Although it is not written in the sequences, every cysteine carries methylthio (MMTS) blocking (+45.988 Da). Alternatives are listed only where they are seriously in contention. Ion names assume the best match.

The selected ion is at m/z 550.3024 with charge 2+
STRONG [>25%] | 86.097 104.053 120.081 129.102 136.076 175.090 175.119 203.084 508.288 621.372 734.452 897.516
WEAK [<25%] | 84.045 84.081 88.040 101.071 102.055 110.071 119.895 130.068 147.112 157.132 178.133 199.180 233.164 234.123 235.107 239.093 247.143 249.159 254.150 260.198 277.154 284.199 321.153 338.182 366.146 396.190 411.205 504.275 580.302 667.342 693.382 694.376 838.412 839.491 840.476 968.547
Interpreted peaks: y1 +R 175.119, y2 +Y 338.182, y4 +GI 508.288, y5 +L 621.372, y6 +L 734.452, y7 +Y 897.516, y8 +A 968.547, b2 +MA 203.084, b3 +Y 366.146, y2-NH3 321.153, a2 175.090, internal-AY 235.107, internal-YL-CO 249.159, internal-YL 277.154, imm L/I 86.097, imm M 104.053, imm Y 136.076
Candidate: MAYLLGIYR (confident, 99%)
Modifications: none; Backbone bonds with an ion: 7 of 8; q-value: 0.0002; Taxon: Saccharomyces cerevisiae; Residues whose order the peaks leave open: G6-I7

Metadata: Sample source (organism): Saccharomyces cerevisiae. Conditions of this sample: material: whole cell lysate, affinity pulldown eluate; medium: YPD; time: mid-exponential phase. Protease: trypsin. Instrument | Q Exactive.